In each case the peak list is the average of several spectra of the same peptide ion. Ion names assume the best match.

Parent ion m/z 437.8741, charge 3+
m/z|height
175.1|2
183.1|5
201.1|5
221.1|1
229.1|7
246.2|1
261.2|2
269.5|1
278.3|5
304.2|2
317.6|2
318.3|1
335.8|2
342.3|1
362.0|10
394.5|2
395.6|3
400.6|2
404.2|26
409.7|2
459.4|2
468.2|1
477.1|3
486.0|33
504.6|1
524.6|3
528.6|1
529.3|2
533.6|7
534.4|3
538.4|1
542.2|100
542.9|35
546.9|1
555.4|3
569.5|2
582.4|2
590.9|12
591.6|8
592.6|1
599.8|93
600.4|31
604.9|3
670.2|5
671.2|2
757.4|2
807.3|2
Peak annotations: 201.1 = a2; 229.1 = b2; 278.3 = y4 2+; 362.0 = y8 3+; 404.2 = y6 2+; 486.0 = y7 2+; 542.2 = y8 2+; 555.4 = y4; 569.5 = b9 2+; 590.9 = y9-H2O 2+; 599.8 = y9 2+; 670.2 = y5; 671.2 = y5 iso1; 807.3 = y6
Match: IDLYHDNHER (almost certain, 99%)
Modified residues: none
Chemical formula: C56H82N18O19
Matched intensity: 69%
Backbone bonds with an ion: 7 of 9

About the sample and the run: The sample is from Schizosaccharomyces pombe. The peptide ions were fragmented by CID. Fragment masses are of low resolution, good to about 0.5 m/z.